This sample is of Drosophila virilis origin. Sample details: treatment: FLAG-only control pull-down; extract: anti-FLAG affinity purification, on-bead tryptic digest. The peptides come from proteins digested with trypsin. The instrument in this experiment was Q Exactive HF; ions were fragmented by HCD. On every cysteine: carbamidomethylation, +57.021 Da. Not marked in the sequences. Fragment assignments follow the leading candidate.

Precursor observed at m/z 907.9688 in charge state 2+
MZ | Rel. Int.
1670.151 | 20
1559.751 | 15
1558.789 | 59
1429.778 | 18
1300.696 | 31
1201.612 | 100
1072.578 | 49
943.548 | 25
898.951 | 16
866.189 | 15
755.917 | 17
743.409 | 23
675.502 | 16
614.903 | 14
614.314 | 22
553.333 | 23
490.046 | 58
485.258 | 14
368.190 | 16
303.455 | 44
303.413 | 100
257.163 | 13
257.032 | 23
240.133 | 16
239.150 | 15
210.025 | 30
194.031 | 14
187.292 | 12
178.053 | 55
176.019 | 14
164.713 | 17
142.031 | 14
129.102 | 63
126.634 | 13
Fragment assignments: 743.41 y6, 943.55 y8 +TV, 1072.58 y9 +E, 1201.61 y10 +E, 1300.70 y11 +V, 1558.79 y13 +EE, 257.16 b2 +KQ, 614.31 b5 +EEV, 239.15 b2-H2O, 240.13 b2-NH3, 368.19 b3-H2O, 898.95 parent-H2O^2
Putative peptide: KQEEVEETVNNLVQR
Reliability: highly likely
Mods: none
Formula: C75H127N23O29
Precursor mass error: +3.3 ppm
Intensity explained: 39%
Cleavages seen: 6 of 14
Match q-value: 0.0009
Neutral mass: 1813.923 Da
Order taken from the database: K1-Q2, T8-V9, N10-R15